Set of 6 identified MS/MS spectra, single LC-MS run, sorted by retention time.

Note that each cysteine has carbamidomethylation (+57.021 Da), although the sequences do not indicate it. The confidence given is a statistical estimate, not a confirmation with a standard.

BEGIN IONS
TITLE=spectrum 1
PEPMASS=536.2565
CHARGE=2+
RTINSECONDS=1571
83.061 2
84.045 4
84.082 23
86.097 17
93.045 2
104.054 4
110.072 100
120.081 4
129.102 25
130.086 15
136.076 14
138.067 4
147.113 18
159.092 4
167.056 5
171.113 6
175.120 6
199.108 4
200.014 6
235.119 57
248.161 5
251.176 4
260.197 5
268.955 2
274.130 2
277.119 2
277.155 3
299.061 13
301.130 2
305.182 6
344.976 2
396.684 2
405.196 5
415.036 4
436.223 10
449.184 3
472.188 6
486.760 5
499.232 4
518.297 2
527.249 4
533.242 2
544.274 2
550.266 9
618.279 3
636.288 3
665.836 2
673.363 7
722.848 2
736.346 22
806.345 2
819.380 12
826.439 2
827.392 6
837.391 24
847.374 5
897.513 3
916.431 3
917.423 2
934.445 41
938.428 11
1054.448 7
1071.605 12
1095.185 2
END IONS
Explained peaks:
- 110.072: Imm-H
- 235.119: b2
- 934.445: y8
- 129.102: y1-H2O
- 837.391: y7
- 84.082: Imm-K-NH3
- 736.346: y6
- 147.113: y1
- 130.086: y1-NH3
- 819.380: y7-H2O
- 436.223: y4
- 550.266: y5
- 171.113: int(PT-CO)
- 305.182: y3
- 248.161: y2
- 527.249: precursor-H2O(2+)
- 104.054: Imm-M
- 499.232: int(PTWN)
- 159.092: Imm-W
- 199.108: int(PT)
- 916.431: y8-H2O
- 636.288: b5
- 618.279: b5-H2O
- 301.130: int(WN)
- 533.242: y5-NH3
- 917.423: y8-NH3
- 806.345: b7-H2O
Ranking:
1. HPTWNMGTK | firm, 99%
Mass error: +1.6 ppm
Explained intensity: 69%
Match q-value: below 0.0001
Protein: 1-deoxy-D-xylulose 5-phosphate reductoisomerase (dxr, A0A0B7GUM0)
Protein positions: 184-192

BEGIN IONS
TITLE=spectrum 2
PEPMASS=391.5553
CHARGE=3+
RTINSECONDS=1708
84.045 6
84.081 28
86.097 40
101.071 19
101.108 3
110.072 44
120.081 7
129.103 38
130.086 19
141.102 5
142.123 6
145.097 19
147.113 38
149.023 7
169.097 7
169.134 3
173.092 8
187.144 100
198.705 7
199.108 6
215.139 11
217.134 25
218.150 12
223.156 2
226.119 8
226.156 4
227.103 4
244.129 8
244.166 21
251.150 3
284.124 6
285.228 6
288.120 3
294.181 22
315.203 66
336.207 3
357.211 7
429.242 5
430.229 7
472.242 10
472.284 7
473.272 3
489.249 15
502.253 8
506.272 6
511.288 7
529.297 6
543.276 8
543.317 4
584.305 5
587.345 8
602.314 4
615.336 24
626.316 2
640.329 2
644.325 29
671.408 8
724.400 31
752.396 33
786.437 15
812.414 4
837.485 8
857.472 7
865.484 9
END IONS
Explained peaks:
- 187.144: a2
- 315.203: y3
- 86.097: Imm-L/I
- 129.103: y1-H2O
- 147.113: y1
- 84.081: Imm-K-NH3
- 130.086: y1-NH3
- 786.437: y7
- 218.150: y2
- 215.139: b2
- 472.242: int(DKLD)
- 671.408: y6
- 502.253: b5
- 430.229: y4
- 357.211: int(DKL)
- 857.472: y8
- 284.124: int(DPA)
- 429.242: y8(2+)
- 543.317: y5
- 288.120: int(TAD)
- 101.108: Imm-K
- 336.207: y6(2+)
Ranking:
1. TLTADKLDPAK | firm, 99%
Mass error: -0.7 ppm
Explained intensity: 49%
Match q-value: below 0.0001
Protein: Peptidyl-prolyl cis-trans isomerase (FUT82_06735, A0AAE6ITN2)
Protein positions: 37-47
Looks chimeric with: HQVHLHIPEGATPK, charge 4, m/z 391.72; its peaks: y2 244.166, y5 473.272, y6 602.314, b5 615.336, b6 752.396, b7 865.484

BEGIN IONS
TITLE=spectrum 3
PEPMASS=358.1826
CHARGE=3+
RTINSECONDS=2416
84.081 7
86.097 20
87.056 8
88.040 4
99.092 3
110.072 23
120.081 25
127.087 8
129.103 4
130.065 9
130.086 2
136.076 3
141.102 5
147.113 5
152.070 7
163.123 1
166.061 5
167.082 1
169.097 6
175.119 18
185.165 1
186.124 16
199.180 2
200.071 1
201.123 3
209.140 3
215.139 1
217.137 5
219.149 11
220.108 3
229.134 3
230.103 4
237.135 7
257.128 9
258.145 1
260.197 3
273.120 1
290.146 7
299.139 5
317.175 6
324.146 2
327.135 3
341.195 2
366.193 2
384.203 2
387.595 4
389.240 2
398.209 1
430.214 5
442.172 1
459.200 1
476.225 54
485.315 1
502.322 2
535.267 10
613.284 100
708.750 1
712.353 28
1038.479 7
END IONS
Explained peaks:
- 613.284: y4
- 476.225: y3
- 712.353: y5
- 120.081: Imm-F
- 110.072: Imm-H
- 175.119: y1
- 186.124: a2
- 87.056: a1
- 237.135: int(VH)
- 290.146: y2
- 430.214: y6(2+)
- 230.103: y3-NH3(2+)
- 88.040: Imm-D
- 209.140: int(VH-CO)
- 324.146: int(HW)
- 384.203: int(FVH)
- 273.120: y2-NH3
- 459.200: y3-NH3
Ranking:
1. NVFVHWDR | firm, 99%
Mass error: +0.9 ppm
Explained intensity: 63%
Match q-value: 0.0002

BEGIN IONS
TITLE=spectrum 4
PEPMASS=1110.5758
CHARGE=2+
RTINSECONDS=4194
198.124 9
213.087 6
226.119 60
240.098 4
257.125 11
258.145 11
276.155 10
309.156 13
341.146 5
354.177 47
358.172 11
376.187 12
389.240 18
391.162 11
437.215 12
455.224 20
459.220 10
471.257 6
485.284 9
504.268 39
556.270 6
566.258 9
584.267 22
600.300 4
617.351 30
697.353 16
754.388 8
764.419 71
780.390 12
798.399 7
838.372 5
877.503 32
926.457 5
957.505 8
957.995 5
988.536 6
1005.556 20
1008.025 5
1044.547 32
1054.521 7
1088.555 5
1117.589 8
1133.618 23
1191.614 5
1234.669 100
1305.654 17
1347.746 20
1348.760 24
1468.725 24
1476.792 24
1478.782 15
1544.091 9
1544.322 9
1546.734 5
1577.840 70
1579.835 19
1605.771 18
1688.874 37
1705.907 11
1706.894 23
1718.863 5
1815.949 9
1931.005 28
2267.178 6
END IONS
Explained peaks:
- 1234.669: y10
- 764.419: y6
- 1577.840: y13
- 226.119: int(PQ)
- 354.177: int(PQQ)
- 504.268: y4
- 1688.874: y14-NH3
- 877.503: y7
- 617.351: y5
- 1931.005: y16
- 1348.760: y11 iso1
- 1476.792: y12
- 1133.618: y9
- 584.267: int(PQQTE)
- 1347.746: y11
- 1005.556: y8
- 455.224: int(TPQQ)
- 389.240: y3
- 697.353: int(PQQTEI)
- 376.187: int(FLD)
- 257.125: int(QQ)
- 1705.907: y14
- 258.145: y2-H2O
- 358.172: int(QQT)
- 276.155: y2
- 198.124: int(PQ-CO)
- 1815.949: y15-H2O
- 471.257: int(ITQQ)
- 988.536: y8-NH3
- 1008.025: y17-NH3(2+)
Ranking:
1. TSTPQQTEITQQIFLDLEK | firm, 99%
Mass error: +2.2 ppm
Explained intensity: 70%
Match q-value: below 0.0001
Protein: Methionine--tRNA ligase (metG, A0A0B7GWC0)
Protein positions: 94-112

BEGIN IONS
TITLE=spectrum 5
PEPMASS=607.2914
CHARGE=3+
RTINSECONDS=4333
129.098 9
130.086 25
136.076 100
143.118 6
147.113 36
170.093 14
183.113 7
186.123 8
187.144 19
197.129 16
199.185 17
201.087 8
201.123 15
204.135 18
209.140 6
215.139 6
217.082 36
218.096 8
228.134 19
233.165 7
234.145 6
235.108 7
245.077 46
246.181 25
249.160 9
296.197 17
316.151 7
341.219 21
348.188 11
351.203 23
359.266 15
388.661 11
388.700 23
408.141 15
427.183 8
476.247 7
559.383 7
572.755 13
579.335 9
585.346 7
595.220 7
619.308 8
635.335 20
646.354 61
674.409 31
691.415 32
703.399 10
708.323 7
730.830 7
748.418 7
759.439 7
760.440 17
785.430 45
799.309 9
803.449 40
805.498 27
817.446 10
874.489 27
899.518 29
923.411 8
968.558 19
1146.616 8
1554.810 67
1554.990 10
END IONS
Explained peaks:
- 136.076: Imm-Y
- 803.449: y7
- 147.113: y1
- 674.409: y6
- 874.489: y8
- 130.086: y1-NH3
- 246.181: y2
- 359.266: y3
- 799.309: b7
- 218.096: a2
- 595.220: b5
- 559.383: y5
- 316.151: int(DSI)
Ranking:
1. NMYADFGFAEDSILVK | firm, 99%
Mass error: +1.4 ppm
Explained intensity: 29%
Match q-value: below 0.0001
Protein: Threonine--tRNA ligase (thrS, A0A0B7GZ01)
Protein positions: 346-361

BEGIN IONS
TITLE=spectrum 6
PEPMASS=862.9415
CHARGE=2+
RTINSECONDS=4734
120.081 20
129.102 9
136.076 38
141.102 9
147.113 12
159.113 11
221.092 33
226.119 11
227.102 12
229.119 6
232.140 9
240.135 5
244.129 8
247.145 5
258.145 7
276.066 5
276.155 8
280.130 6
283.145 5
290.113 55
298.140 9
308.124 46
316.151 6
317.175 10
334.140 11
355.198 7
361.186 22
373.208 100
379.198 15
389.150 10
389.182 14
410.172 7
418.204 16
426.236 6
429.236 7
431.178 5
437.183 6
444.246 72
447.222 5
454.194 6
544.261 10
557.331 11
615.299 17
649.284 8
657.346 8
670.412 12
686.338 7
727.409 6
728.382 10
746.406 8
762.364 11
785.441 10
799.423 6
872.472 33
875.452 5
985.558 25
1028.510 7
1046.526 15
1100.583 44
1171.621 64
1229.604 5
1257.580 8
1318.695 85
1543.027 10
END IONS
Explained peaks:
- 373.208: y3
- 1318.695: y12
- 444.246: y4
- 1171.621: y11
- 290.113: b3-H2O
- 308.124: b3
- 1100.583: y10
- 136.076: Imm-Y
- 221.092: b2
- 872.472: y8
- 985.558: y9
- 120.081: Imm-F
- 389.182: b4-H2O
- 670.412: y6
- 227.102: int(PE)
- 147.113: y1
- 334.140: int(FAD)
- 557.331: y5
- 226.119: int(GSV-H2O)
- 785.441: y7
- 298.140: int(APE)
- 129.102: y1-H2O
- 276.155: y2
- 244.129: int(GSV)
- 258.145: y2-H2O
- 429.236: int(LSDL)
- 355.198: y3-H2O
- 316.151: int(DLS)
- 426.236: y4-H2O
- 280.130: a3
- 229.119: int(DL)
- 247.145: int(VF)
- 431.178: int(DLSD)
- 447.222: int(FADL)
Ranking:
1. YGSVFADLSDLIAPEK | firm, 99%
Mass error: +0.9 ppm
Explained intensity: 74%
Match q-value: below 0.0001
Protein: ABC transporter, solute-binding protein (FUT82_03110, A0A0B7GVX3)
Protein positions: 109-124

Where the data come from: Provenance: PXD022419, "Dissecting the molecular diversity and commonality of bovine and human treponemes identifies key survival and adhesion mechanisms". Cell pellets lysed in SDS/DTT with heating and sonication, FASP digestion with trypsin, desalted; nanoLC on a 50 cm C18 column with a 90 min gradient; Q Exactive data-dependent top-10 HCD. Sample details: organism: Treponema phagedenis; material: cell pellet. Enzyme used for proteolysis: trypsin. The spectra were recorded on Q Exactive.